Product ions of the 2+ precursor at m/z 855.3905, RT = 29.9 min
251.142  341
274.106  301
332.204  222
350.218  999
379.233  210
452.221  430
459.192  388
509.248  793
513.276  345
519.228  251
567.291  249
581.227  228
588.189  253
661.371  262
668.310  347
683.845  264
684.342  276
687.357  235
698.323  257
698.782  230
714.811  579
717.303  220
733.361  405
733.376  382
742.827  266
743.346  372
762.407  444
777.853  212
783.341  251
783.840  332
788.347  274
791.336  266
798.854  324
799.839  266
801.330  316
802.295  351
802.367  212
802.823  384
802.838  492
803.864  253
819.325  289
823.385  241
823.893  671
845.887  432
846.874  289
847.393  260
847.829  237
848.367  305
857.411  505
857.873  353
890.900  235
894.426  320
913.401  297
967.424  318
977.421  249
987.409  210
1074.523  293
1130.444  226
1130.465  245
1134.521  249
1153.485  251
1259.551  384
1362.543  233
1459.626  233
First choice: IHVYGYSM[Oxidation]AYGPAQH
Confidence: confident, 99%
Mods: oxidation on M8 | Molecular formula: C78H108N20O22S | Error: -0.2 ppm | Taxon: Homo sapiens | Precursor neutral mass: 1708.766 Da | Order not fixed by the main ion series: G5-Y6, S7-M8, A9-Y10, P12-Q14
Annotation:
332.204,b3-H2O
350.218,b3
452.221,y4
509.248,y5
513.276,b4
733.361,b6
743.346,y7
777.853,b14 2+
798.854,y14 2+
823.385,prec-CH4SO 2+
846.874,prec-NH3 2+
967.424,b8
977.421,y9
1459.626,y13

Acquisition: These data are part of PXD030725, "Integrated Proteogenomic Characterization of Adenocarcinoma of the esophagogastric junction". Taxon: Homo sapiens. Conditions of this sample: material: esophagogastric junction tissue. The protein sample was treated with trypsin for digestion. Mass spectrometer: autoflex.